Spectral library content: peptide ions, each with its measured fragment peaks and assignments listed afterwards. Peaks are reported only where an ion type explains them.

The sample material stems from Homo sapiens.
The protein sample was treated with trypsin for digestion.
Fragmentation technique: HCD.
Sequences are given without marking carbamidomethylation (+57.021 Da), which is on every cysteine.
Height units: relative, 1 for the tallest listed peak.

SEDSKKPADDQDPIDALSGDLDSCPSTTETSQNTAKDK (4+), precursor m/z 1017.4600
1507.727; I=1.00 = y14
1121.495; I=0.63 = y21 2+
1316.563; I=0.50 = b12
754.370; I=0.43 = y14 2+
326.172; I=0.34 = DPI internal
658.784; I=0.34 = b12 2+
1222.586; I=0.33 = y11
992.484; I=0.33 = y9
821.369; I=0.28 = b15 2+
675.331; I=0.27 = b6
891.458; I=0.27 = y8
642.240; I=0.26 = PADDQD internal
397.208; I=0.14 = PIDA internal
1271.068; I=0.13 = y24 2+
1200.544; I=0.11 = b23 2+
1323.639; I=0.11 = y12
601.271; I=0.11 = b11 2+
856.878; I=0.11 = b16 2+
1410.669; I=0.10 = y13
332.111; I=0.10 = b3
419.141; I=0.10 = b4
1490.691; I=0.10 = y14-NH3
547.229; I=0.09 = b5
985.466; I=0.08 = b19 2+
956.933; I=0.08 = b18 2+
825.397; I=0.08 = b8-H2O
1169.500; I=0.08 = y22-NH3 2+
461.271; I=0.08 = y4
301.187; I=0.08 = TAK internal
399.152; I=0.06 = PADD internal
331.160; I=0.06 = DSK internal
562.321; I=0.06 = y5
Confidence: almost certain

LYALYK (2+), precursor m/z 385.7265
494.299; I=1.00 = y4
249.160; I=0.75 = a2
657.361; I=0.55 = y5
136.076; I=0.39 = imm(Y)
277.156; I=0.28 = b2
310.177; I=0.17 = y2
423.260; I=0.07 = y3
147.113; I=0.05 = y1
348.194; I=0.05 = b3
129.102; I=0.04 = y1-H2O
Confidence: almost certain

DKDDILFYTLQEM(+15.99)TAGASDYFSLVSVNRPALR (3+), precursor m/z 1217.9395
1321.666; I=1.00 = y24 2+
1403.196; I=0.92 = y25 2+
1444.734; I=0.76 = y26-CH4SO 2+
1371.199; I=0.73 = y25-CH4SO 2+
1476.741; I=0.61 = y26 2+
700.354; I=0.56 = b6
761.434; I=0.52 = y13 2+
1533.290; I=0.52 = y27 2+
474.183; I=0.51 = b4
1289.667; I=0.49 = y24-CH4SO 2+
847.414; I=0.46 = b7
587.268; I=0.46 = b5
1271.132; I=0.42 = y23 2+
1212.265; I=0.39 = p-NH3 3+
226.119; I=0.38 = b2-H2O
1214.603; I=0.37 = y22 2+
359.157; I=0.36 = b3
672.360; I=0.30 = a6
926.491; I=0.29 = y17 2+
1012.528; I=0.29 = y19 2+
559.271; I=0.28 = a5
1704.838; I=0.27 = y30 2+
1196.624; I=0.26 = a10
1206.595; I=0.25 = b10-H2O
1150.585; I=0.25 = y21 2+
1010.490; I=0.23 = b8
456.771; I=0.16 = y8 2+
344.145; I=0.16 = DDI internal
175.119; I=0.15 = y1
244.129; I=0.15 = b2
456.171; I=0.11 = b4-H2O
606.365; I=0.11 = y11 2+
1094.508; I=0.11 = b9-NH3
897.987; I=0.10 = y16 2+
456.295; I=0.10 = y4
1224.634; I=0.10 = b10
Confidence: almost certain

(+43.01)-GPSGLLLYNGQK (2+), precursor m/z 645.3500
129.102; I=1.00 = y1-H2O
324.130; I=0.67 = b4-H2O
609.299; I=0.52 = y5
835.464; I=0.47 = y7
136.075; I=0.43 = imm(Y)
722.382; I=0.39 = y6
147.113; I=0.37 = y1
342.140; I=0.35 = b4
446.234; I=0.35 = y4
267.107; I=0.32 = b3-H2O
224.102; I=0.25 = PSG-H2O internal
332.191; I=0.24 = y3
198.087; I=0.23 = b2
242.113; I=0.22 = PSG internal
455.223; I=0.20 = b5
258.145; I=0.19 = y2-NH3
130.086; I=0.18 = y1-NH3
429.208; I=0.15 = y4-NH3
1092.590; I=0.14 = y10
101.071; I=0.13 = imm(Q)
355.198; I=0.12 = PSGL internal
257.123; I=0.11 = a3
284.197; I=0.07 = GLL internal
1005.560; I=0.07 = y9
592.273; I=0.07 = y5-NH3
335.135; I=0.06 = YNG internal
705.359; I=0.06 = y6-NH3
Confidence: highly likely

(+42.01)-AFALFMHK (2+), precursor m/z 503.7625
120.081; I=1.00 = imm(F)
261.123; I=0.50 = b2
675.363; I=0.49 = y5
746.400; I=0.45 = y6
562.280; I=0.36 = y4
332.160; I=0.28 = b3
284.171; I=0.27 = y2
191.118; I=0.15 = FA-CO internal
447.237; I=0.15 = y7 2+
415.211; I=0.14 = y3
266.161; I=0.13 = y2-H2O
219.113; I=0.12 = FA internal
893.471; I=0.10 = y7
110.071; I=0.09 = imm(H)
269.106; I=0.08 = MH internal
445.243; I=0.07 = b4
373.704; I=0.06 = y6 2+
147.112; I=0.06 = y1
529.260; I=0.05 = LFMH internal
338.186; I=0.04 = y5 2+
332.196; I=0.04 = FAL internal
157.133; I=0.04 = AL-CO internal
544.267; I=0.03 = y4-H2O
114.055; I=0.03 = b1
592.311; I=0.03 = b5
130.086; I=0.03 = y1-NH3
129.102; I=0.03 = y1-H2O
397.200; I=0.02 = y3-H2O
304.165; I=0.01 = a3
241.111; I=0.01 = MH-CO internal
185.128; I=0.01 = AL internal
Confidence: almost certain

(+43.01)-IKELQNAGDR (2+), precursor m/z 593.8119
902.434; I=1.00 = y8
175.119; I=0.97 = y1
129.102; I=0.85 = a1
773.390; I=0.56 = y7
660.306; I=0.31 = y6
532.247; I=0.26 = y5
158.092; I=0.22 = y1-NH3
268.165; I=0.18 = b2-NH3
884.423; I=0.14 = y8-H2O
285.192; I=0.13 = b2
397.208; I=0.12 = b3-NH3
418.204; I=0.10 = y4
347.167; I=0.09 = y3
1030.529; I=0.08 = y9
414.234; I=0.07 = b3
643.282; I=0.07 = y6-NH3
885.407; I=0.07 = y8-NH3
102.055; I=0.06 = imm(E)
101.071; I=0.05 = imm(Q)
515.220; I=0.05 = y5-NH3
Confidence: almost certain